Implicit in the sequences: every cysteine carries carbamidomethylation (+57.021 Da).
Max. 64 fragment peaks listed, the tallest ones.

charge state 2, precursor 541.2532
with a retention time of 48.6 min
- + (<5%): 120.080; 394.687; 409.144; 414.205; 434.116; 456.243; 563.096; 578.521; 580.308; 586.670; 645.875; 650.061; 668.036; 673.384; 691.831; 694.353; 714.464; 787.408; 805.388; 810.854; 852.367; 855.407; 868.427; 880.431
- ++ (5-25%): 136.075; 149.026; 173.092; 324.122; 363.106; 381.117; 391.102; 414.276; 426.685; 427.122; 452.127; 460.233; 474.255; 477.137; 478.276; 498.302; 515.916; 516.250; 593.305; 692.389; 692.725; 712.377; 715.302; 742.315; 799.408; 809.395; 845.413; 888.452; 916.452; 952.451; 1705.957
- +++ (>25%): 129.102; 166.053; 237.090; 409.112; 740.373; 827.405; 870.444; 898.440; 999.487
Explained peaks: immonium F 120.080 | y1 166.053 | y2-64 173.092 | y2 237.090 | y3 324.122 | b7-18^2 414.205 | b4-18 478.276 | b5-18 593.305 | b6-18 740.373 | y6 742.315 | b7-18 827.405 | b7 845.413 | y7 855.407 | a8 888.452 | b8-18 898.440 | b8 916.452 | y8 952.451
First choice: EPLRDFSAM[+15.9949]
Reliability: almost certain
Elemental formula: C46H72N12O16S
Calculated mass: 1080.4910 Da
Precursor error: +0.8 ppm
Bond coverage: 6 of 8
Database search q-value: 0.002
Precursor neutral mass: 1080.492 Da

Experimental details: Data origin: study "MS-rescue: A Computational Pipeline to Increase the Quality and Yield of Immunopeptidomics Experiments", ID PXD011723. The sample was obtained from Homo sapiens. Detergent lysis, W6/32 anti-HLA class I immunoprecipitation, acid elution, reversed-phase prefractionation pooled into two fractions (odd/even), nano-UPLC-MS/MS on Orbitrap Fusion Lumos, unspecific cleavage, label-free. Conditions of this sample: strain: Jurkat; material: cells; health: T-cell acute lymphoblastic leukemia; treatment: lysis with sodium deoxycholate; dose: 0.25% (w/v); extract: HLA class I immunoprecipitation (W6/32); fraction: pooled even fractions. No protease digestion was performed before the peptides were measured. Instrument: Orbitrap Fusion Lumos.